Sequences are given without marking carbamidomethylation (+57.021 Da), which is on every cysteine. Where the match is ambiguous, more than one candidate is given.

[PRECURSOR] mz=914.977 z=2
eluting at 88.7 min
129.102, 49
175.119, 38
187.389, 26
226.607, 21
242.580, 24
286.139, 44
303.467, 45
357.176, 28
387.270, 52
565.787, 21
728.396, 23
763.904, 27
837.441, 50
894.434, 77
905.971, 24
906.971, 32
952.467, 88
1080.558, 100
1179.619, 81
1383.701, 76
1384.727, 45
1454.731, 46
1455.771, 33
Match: TTTAAGFVKDTAYDVIR 0.90
Modifications: none | Calculated mass: 1827.9367 Da | Matched intensity: 60% | Bonds covered: 8 of 16 | Source protein: Glycerophosphoryl diester phosphodiesterase (BATR1942_10395, A0ABM5LYK2) | Position in protein: 56-72 | Taxon: Bacillus atrophaeus | Stretches of unproven order: T1-A4, G6-F7, T11-D14, V15-I16
Peak annotations:
1080.558,y9
952.467,y8
1179.619,y10
1383.701,y12
387.270,y3
837.441,y7
1454.731,y13
286.139,b3-H2O
175.119,y1
357.176,b4-H2O
905.971,precursor-H2O 2+

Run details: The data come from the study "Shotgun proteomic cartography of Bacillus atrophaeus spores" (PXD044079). Sample species: Bacillus atrophaeus ATCC 9372. Recorded for this sample: strain: ATCC 9372; material: spores; extract: SDS-PAGE single band, trypsin digest. Proteins were digested with trypsin. What were the spectra measured on? Q Exactive HF.